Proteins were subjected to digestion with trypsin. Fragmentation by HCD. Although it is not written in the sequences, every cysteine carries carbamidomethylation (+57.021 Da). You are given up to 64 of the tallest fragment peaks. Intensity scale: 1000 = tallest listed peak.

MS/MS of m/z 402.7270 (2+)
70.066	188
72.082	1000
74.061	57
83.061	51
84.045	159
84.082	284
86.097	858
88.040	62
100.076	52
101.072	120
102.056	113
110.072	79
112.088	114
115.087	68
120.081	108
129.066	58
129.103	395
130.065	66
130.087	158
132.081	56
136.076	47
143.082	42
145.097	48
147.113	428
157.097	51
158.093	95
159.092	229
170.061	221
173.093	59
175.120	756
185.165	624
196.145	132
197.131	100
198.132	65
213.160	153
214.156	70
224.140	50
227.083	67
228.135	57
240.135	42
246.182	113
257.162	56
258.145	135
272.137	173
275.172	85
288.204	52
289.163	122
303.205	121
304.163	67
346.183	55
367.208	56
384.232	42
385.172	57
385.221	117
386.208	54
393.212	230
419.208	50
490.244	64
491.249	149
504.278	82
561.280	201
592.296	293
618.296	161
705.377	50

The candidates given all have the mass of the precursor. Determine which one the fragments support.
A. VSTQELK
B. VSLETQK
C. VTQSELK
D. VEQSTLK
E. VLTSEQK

E (VLTSEQK). b and y ions matched: 2 for A, 3 for B, 2 for C, 2 for D and 6 for E.

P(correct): 95%
Fragment matches: 72.082: imm(V) | 74.061: imm(T) | 84.045: imm(E-H2O) | 84.082: imm(K-NH3) | 86.097: imm(L/I) | 101.072: imm(Q) | 102.056: imm(E) | 129.103: y1-H2O | 130.087: y1-NH3 | 147.113: y1 | 185.165: a2 | 213.160: b2 | 257.162: y2-H2O | 258.145: y2-NH3 | 275.172: y2 | 386.208: y3-H2O | 491.249: y4 | 592.296: y5 | 705.377: y6